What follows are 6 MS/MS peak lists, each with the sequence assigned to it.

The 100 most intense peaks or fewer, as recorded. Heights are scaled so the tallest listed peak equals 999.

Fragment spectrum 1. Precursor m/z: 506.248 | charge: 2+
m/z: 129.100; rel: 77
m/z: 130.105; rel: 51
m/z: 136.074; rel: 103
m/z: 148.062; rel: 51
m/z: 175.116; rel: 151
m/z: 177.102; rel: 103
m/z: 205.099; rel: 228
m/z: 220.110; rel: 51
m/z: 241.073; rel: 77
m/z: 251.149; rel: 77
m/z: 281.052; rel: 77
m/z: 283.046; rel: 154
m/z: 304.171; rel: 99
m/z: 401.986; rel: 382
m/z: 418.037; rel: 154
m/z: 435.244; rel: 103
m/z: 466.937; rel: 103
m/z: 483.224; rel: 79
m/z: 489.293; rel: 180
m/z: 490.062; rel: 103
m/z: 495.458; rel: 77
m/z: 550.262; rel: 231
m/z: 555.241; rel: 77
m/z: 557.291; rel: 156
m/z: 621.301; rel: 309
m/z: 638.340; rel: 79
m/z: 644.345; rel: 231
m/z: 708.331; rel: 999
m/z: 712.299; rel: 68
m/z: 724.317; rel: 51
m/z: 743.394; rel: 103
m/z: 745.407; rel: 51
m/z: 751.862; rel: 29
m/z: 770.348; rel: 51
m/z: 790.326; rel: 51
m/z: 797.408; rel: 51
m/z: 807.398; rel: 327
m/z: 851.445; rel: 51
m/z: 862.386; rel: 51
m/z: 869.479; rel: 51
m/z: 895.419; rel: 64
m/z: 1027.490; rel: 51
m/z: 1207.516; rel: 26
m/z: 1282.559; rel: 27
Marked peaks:
175.116  y1
177.102  a2
205.099  b2
304.171  b3
435.244  y3
550.262  y4
621.301  y5
708.331  y6
807.398  y7
Match: GFVSADM[+15.9949]IR (confident, 99%)
Chemical formula: C43H70N12O14S | Explained intensity: 45% | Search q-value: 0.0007

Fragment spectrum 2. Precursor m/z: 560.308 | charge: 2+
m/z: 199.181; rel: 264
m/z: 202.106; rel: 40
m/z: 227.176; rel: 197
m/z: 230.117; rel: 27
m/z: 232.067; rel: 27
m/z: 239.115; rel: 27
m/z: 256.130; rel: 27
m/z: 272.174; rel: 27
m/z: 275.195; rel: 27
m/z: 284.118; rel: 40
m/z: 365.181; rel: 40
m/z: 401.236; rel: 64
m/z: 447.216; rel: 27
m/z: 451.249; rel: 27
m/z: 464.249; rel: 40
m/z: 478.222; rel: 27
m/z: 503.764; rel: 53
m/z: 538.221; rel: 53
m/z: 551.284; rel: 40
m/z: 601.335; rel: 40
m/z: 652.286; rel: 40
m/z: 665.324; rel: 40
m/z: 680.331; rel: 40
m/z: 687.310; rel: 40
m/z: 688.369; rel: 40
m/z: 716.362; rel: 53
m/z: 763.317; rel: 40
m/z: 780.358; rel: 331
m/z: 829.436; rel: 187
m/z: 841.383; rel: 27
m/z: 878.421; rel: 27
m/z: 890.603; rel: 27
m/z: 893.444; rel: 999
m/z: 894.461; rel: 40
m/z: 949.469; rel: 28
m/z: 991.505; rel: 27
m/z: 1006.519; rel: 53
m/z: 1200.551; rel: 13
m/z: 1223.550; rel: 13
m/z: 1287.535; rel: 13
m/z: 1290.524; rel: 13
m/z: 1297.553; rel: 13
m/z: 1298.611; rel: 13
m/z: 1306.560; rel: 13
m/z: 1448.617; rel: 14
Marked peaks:
199.181  a2
227.176  b2
365.181  y3
447.216  y8^2
464.249  y4
503.764  y9^2
551.284  y5
665.324  y6
763.317  y7-NH3
780.358  y7
829.436  y8-CH4SO
893.444  y8
1006.519  y9
Match: IILDNSVM[+15.9949]AK (confident, 99%)
Chemical formula: C48H86N12O16S | Explained intensity: 71% | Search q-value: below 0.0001

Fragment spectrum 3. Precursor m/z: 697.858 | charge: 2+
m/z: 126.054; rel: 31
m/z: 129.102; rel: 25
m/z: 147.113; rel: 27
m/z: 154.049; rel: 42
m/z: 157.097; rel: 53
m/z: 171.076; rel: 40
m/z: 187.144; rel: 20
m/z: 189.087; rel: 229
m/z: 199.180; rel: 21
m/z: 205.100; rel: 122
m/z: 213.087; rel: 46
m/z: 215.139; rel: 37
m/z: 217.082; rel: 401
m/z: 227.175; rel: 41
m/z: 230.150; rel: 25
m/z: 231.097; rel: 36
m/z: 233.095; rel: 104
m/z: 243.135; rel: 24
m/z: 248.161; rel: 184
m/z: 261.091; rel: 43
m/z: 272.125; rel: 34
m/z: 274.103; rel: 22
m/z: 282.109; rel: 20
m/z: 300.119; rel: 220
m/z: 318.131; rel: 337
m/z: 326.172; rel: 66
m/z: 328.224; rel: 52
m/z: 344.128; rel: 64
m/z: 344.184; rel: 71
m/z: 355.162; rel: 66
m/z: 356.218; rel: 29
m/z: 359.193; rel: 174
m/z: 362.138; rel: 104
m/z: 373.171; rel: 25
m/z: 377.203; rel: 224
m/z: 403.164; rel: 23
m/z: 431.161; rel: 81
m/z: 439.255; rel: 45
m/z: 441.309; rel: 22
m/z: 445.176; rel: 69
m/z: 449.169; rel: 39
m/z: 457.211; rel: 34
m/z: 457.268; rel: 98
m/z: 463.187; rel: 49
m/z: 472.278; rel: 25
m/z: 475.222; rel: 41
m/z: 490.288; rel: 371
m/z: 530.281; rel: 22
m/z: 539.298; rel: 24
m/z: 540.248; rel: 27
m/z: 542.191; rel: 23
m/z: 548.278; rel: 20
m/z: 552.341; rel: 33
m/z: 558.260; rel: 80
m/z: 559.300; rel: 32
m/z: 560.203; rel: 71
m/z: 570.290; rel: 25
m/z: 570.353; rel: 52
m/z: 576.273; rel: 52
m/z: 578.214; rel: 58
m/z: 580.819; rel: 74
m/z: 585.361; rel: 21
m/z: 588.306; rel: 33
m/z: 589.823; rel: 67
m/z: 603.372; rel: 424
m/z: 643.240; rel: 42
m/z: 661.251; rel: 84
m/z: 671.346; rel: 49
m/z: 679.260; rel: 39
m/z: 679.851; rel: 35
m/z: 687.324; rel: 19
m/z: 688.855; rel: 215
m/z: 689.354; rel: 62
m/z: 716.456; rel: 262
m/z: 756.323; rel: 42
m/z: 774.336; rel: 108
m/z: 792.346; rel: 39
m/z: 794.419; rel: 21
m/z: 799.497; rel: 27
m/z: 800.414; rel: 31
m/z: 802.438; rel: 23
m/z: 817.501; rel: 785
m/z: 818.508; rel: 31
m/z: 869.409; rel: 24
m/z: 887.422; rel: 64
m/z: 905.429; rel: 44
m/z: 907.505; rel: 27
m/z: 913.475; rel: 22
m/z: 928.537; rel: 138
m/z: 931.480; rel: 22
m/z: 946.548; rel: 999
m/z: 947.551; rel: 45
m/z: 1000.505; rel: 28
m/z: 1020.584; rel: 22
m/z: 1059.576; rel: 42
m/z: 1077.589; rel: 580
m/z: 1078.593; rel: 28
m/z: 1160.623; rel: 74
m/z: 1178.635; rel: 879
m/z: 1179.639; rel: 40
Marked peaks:
129.102  y1-H2O
147.113  y1
187.144  int(TI-CO)
189.087  a2
199.180  int(II-CO)
205.100  int(TM-CO)
213.087  int(ET-H2O)
215.139  int(TI)
217.082  b2
227.175  int(II)
230.150  y2-H2O
231.097  int(ET)
233.095  int(TM)
243.135  int(IE)
248.161  y2
261.091  int(ME)
300.119  b3-H2O
318.131  b3
326.172  int(ETI-H2O)
328.224  int(TII)
344.128  int(ETM-H2O)
344.184  int(ETI)
356.218  int(IIE)
359.193  y3-H2O
362.138  int(ETM)
377.203  y3
431.161  b4-H2O
441.309  int(TIII)
449.169  b4
457.268  int(ETII)
463.187  int(TMET)
472.278  y4-H2O
475.222  int(METI)
490.288  y4
539.298  y9^2
560.203  b5-H2O
578.214  b5
580.819  y10-H2O^2
585.361  y5-H2O
589.823  y10^2
603.372  y5
661.251  b6-H2O
679.260  b6
688.855  prec-H2O^2
689.354  prec-H2O^2 13C
716.456  y6
774.336  b7-H2O
792.346  b7
799.497  y7-H2O
817.501  y7
818.508  y7 13C
887.422  b8-H2O
905.429  b8
928.537  y8-H2O
946.548  y8
947.551  y8 13C
1000.505  b9-H2O
1059.576  y9-H2O
1077.589  y9
1078.593  y9 13C
1160.623  y10-H2O
1178.635  y10
1179.639  y10 13C
Match: SETMETIIIETK (confident, 99%)
Chemical formula: C59H103N13O23S | Explained intensity: 87% | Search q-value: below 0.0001

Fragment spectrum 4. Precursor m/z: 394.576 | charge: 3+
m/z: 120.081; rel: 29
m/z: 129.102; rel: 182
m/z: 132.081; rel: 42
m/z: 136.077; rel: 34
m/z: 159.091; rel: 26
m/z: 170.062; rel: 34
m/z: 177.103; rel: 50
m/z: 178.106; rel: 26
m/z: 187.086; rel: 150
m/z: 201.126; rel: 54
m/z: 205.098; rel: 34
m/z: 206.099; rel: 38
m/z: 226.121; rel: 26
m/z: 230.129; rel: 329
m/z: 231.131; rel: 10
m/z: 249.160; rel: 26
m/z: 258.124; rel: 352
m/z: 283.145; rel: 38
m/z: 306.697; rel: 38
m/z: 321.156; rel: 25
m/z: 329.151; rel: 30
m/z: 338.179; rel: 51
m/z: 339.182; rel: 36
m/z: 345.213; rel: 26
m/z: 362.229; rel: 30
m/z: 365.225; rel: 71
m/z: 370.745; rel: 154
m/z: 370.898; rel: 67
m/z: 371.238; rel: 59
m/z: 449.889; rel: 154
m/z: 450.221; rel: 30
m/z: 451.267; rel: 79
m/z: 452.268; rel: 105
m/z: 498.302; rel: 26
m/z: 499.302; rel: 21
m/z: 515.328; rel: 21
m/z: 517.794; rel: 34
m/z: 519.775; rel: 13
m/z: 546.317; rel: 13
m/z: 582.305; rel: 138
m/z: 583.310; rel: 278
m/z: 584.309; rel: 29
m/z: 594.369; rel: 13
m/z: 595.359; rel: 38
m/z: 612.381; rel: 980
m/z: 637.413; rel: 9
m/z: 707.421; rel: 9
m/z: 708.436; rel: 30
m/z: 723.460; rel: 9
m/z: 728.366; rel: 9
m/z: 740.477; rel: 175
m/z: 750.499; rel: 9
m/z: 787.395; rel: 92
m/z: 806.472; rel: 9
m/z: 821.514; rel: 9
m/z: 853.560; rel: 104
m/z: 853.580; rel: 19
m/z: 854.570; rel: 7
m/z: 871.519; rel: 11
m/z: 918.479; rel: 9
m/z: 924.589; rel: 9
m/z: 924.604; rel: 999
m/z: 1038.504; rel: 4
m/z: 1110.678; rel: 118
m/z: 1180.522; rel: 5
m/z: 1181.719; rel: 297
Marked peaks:
159.091  immonium W
226.121  int(PQ)
230.129  a2
231.131  a2 13C
258.124  b2
306.697  y5^2
362.229  y6-NH3^2
370.745  y6^2
370.898  y9^3
498.302  y4-NH3
499.302  int(WAIK)
515.328  y4
595.359  y5-NH3
612.381  y5
723.460  y6-NH3
740.477  y6
853.560  y7
854.570  y7 13C
924.604  y8
1110.678  y9
1181.719  prec
Match: AWAIKPQVLR (confident, 99%)
Chemical formula: C56H92N16O12 | Explained intensity: 64% | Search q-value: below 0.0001

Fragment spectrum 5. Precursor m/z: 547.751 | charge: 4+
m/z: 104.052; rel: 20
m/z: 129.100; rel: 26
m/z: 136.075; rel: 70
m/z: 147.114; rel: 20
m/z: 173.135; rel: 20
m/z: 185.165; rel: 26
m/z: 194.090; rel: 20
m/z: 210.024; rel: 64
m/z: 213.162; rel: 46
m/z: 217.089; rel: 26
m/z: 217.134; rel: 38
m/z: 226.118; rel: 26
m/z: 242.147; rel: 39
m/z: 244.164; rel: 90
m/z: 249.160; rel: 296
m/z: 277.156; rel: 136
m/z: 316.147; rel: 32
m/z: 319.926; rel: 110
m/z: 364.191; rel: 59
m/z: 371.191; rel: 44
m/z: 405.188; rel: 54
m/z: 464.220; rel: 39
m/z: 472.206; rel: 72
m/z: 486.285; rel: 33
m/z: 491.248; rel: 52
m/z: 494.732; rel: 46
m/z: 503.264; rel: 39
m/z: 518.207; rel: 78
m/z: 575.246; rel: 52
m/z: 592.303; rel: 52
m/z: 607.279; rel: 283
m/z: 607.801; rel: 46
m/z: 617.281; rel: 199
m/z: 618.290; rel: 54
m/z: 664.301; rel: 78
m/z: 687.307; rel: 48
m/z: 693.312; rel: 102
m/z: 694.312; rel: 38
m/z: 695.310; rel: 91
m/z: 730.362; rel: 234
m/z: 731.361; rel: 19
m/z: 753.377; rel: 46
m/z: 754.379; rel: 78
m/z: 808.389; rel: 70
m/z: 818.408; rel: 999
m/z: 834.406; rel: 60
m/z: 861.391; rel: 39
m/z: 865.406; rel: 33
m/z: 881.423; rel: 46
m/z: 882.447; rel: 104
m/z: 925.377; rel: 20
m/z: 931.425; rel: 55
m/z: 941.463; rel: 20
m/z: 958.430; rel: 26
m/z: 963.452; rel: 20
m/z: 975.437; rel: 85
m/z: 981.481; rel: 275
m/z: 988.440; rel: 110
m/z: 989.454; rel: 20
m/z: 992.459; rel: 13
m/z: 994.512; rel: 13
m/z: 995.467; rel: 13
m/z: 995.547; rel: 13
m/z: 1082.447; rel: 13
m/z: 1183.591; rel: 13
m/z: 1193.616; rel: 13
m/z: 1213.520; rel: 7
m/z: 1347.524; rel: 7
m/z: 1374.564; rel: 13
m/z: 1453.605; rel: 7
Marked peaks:
104.052  immonium M
226.118  b2-NH3
405.188  y10^3
472.206  y3
494.732  y8^2
518.207  b4
607.279  y10^2
617.281  b5
618.290  b5 13C
664.301  y11^2
687.307  y5
730.362  b6
731.361  b6 13C
861.391  b7
931.425  y7
958.430  b8-NH3
975.437  b8
988.440  y8
Match: KNC[+57.0215]DVLMNPQGPFSQC[+57.0215]HR (confident, 99%)
Chemical formula: C90H142N30O28S3 | Explained intensity: 30% | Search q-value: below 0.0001

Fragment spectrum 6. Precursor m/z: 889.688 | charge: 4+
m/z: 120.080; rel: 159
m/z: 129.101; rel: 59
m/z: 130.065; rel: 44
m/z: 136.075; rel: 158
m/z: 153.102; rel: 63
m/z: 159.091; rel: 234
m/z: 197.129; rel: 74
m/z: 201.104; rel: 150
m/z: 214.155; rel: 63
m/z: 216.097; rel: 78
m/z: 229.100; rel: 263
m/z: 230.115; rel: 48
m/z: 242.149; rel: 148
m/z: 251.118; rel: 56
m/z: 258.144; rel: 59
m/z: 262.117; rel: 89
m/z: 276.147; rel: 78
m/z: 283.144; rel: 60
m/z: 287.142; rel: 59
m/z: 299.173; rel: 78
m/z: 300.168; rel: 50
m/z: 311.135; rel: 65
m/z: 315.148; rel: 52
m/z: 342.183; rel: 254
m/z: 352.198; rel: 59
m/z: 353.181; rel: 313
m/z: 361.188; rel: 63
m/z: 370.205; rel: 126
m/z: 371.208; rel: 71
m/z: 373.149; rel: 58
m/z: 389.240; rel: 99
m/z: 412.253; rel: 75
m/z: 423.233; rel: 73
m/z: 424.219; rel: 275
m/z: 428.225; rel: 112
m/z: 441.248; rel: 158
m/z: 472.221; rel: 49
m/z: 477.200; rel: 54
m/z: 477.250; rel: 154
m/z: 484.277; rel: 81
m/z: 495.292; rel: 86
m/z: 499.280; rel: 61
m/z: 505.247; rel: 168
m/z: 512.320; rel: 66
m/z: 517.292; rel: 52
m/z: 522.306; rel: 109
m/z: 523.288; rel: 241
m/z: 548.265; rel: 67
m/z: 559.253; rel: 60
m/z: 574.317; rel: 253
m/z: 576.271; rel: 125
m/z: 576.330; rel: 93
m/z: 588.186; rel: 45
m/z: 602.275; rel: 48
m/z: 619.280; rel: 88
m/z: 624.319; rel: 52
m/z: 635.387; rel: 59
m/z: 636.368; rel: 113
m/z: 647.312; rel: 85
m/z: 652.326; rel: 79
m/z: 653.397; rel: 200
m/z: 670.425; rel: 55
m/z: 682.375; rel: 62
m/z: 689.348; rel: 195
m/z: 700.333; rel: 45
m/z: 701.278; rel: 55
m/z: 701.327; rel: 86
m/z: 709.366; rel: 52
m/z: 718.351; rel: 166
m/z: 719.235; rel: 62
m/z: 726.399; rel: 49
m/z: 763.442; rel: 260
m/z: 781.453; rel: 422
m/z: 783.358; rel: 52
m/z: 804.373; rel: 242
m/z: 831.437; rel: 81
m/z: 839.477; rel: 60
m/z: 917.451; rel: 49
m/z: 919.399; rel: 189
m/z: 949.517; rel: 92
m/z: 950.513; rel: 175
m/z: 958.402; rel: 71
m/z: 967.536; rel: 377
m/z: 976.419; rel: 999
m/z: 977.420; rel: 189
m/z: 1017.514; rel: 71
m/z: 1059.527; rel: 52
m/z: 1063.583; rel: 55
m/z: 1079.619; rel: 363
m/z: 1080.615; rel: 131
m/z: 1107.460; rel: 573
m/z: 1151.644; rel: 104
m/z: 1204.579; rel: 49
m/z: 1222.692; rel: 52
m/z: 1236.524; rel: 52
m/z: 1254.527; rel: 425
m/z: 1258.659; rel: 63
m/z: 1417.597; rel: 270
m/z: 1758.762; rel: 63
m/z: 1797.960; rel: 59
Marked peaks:
120.080  immonium F
129.101  y1-H2O
136.075  immonium Y
159.091  immonium W
197.129  int(VP)
201.104  int(PM-CO)
214.155  a2
216.097  int(SQ)
229.100  int(PM)
230.115  int(AAS)
242.149  b2
258.144  y2-H2O
262.117  int(FN)
299.173  int(QAV)
300.168  int(WI)
342.183  int(PML)
352.198  b3-H2O
353.181  b3-NH3
361.188  int(FNV)
370.205  b3
371.208  int(WIA)
389.240  y3
412.253  int(LQAV)
423.233  b4-H2O
424.219  b4-NH3
428.225  int(LQW)
441.248  b4
499.280  y4-H2O
505.247  int(PMLY)
517.292  y4
522.306  b5-H2O
523.288  b5-NH3
574.317  y5
635.387  b6-H2O
636.368  b6-NH3
653.397  b6
689.348  y6
763.442  b7-H2O
781.453  b7
783.358  int(PMLYFM)
804.373  y7
919.399  y8
949.517  b8-H2O
950.513  b8-NH3
958.402  y9-H2O
967.536  b8
976.419  y9
977.420  y9 13C
1063.583  b9-NH3
1107.460  y10
1151.644  b10
1222.692  b11
1236.524  y11-H2O
1254.527  y11
1417.597  y12
1758.762  y15
1797.960  b16
Match: QLQAVLQWIAASQFNVPMLYFMGDDDGQLEK (confident, 99%)
Chemical formula: C161H243N39O48S2 | Explained intensity: 74% | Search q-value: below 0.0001 | Protein match: A-kinase anchoring protein 4 (AKAP4, A0A286ZWH7)

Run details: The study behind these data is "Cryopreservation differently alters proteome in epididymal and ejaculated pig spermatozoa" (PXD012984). organism=Sus scrofa domesticus. Recorded for this sample: material: spermatozoa. Proteins were subjected to digestion with trypsin. These spectra were measured on TripleTOF 5600.